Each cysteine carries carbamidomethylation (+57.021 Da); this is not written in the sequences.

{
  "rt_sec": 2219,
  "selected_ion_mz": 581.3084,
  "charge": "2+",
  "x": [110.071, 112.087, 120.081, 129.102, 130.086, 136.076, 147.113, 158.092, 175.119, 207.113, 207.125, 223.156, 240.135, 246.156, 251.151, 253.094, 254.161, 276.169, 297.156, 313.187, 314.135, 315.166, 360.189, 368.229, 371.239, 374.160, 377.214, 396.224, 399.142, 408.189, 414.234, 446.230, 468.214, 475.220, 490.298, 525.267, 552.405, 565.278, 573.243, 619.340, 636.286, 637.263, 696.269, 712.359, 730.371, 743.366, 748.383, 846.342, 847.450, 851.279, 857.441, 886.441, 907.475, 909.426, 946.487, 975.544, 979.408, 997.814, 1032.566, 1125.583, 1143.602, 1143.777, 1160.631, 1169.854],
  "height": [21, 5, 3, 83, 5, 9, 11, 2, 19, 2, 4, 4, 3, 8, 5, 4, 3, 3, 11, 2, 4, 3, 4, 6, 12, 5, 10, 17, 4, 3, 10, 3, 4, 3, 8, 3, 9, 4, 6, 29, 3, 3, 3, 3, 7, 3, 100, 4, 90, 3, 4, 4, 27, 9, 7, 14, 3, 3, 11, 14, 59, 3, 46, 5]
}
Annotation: 175.119 -> y1; 276.169 -> y2; 377.214 -> y3; 490.298 -> y4; 619.340 -> y5; 748.383 -> y6; 847.450 -> y7; 975.544 -> y8; 1032.566 -> y9; 315.166 -> b3; 414.234 -> b4; 158.092 -> y1-17; 360.189 -> y3-17; 730.371 -> y6-18; 297.156 -> b3-18; 396.224 -> b4-18; 525.267 -> b5-18; 112.087 -> imm(R-17)
Match: EGKVEEITTR 99%
Formula: C48H84N14O19
Theoretical neutral mass: 1160.6037 Da
Error: -1.3 ppm
Matched intensity: 44%
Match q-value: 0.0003
Residues the ladder does not order: none

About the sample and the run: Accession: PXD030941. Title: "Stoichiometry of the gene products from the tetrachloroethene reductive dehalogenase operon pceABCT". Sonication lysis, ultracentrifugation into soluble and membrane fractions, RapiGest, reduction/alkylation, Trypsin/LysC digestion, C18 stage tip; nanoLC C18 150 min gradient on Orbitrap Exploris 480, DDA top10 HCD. For digestion, trypsin was used. These spectra were measured on Orbitrap Exploris 480.